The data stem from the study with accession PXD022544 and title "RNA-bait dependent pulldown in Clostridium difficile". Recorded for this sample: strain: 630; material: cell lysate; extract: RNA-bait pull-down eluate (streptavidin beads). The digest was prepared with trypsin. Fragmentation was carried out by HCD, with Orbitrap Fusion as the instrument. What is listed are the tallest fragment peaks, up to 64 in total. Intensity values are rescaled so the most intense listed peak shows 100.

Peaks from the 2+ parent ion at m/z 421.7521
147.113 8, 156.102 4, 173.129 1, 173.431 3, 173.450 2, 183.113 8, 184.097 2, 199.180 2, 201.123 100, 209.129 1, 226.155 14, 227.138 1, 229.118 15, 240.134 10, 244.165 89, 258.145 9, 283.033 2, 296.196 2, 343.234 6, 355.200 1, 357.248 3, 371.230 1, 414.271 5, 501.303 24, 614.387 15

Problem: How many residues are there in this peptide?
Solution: 8 residues.

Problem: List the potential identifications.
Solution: DLISGLPK (near certain, 99%)

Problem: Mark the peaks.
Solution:
147.113	y1
244.165	y2
357.248	y3
414.271	y4
501.303	y5
614.387	y6
229.118	b2
226.155	y2-H2O
227.138	y2-NH3
201.123	a2
240.134	internal ISG-H2O
258.145	internal ISG
355.200	internal SGLP
371.230	internal LISG

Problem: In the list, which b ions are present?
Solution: b2.

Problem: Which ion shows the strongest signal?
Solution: m/z 201.123 is due to a2, that is, the first 2 residues (DL), charge 1+, minus CO.

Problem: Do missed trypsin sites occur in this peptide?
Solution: Zero missed sites.